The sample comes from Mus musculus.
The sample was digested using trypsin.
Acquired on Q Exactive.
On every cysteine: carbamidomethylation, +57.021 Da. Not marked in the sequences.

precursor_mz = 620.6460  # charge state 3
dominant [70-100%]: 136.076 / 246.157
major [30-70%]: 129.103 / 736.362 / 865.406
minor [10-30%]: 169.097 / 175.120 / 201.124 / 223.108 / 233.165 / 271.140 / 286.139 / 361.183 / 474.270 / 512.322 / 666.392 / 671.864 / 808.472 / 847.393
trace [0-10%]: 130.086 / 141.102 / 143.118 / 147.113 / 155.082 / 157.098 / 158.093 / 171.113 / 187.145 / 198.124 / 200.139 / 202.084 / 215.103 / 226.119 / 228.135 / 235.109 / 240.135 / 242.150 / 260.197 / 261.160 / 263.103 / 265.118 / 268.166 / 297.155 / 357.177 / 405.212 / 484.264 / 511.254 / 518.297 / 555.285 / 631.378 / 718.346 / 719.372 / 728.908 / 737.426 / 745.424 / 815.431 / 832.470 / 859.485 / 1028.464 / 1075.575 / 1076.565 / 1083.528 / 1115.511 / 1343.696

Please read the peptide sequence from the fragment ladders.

At charge 3+, a precursor m/z of 620.6460 gives a neutral mass of 1858.916 Da.

y series, read from the C-terminus, starting from water plus a proton (19.018):
y1 175.120: +156.102 = R
y2 246.157: +71.037 = A
y3 361.183: +115.026 = D
y4 474.270: +113.087 = L/I
y6 736.362: +262.092 = tentatively D + F, or M + M, order unknown
y7 865.406: +129.044 = E
y8 1028.464: +163.058 = Y
y9 1115.511: +87.047 = S
Gap between the last y ion and the whole peptide (MH+): 744.41 = a stretch of undetermined residues

b series, N-terminal end first, starting from the mass of a proton (1.007):
b2 261.160: +260.153 = tentatively F + L/I, order unknown
b4 518.297: +257.137 = tentatively E + K, or R + T, order unknown
b5 631.378: +113.081 = L/I
b6 745.424: +114.046 = N

The steps fix {260.153}{257.137}LNSYE{262.092}LDAR, where a mass stands for residues that they leave open. I and L are not distinguished.

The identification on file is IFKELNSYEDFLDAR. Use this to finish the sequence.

260.153 = IF (calculated 260.152)
257.137 = KE (calculated 257.138)
262.092 = DF (calculated 262.095)
The peptide's calculated mass is 1858.910 Da.

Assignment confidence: 99%
Ions assigned: 175.120 [y1], 246.157 [y2], 361.183 [y3], 474.270 [y4], 736.362 [y6], 865.406 [y7], 1028.464 [y8], 1115.511 [y9], 261.160 [b2], 518.297 [b4], 631.378 [b5], 745.424 [b6], 158.093 [y1-NH3], 718.346 [y6-H2O], 847.393 [y7-H2O], 815.431 [b7-NH3], 233.165 [a2], 200.139 [int. LN-CO], 202.084 [int. NS], 228.135 [int. LN], 235.109 [int. DF-CO], 263.103 [int. DF], 357.177 [int. ELN], 405.212 [int. FKE], 136.076 [Y immonium]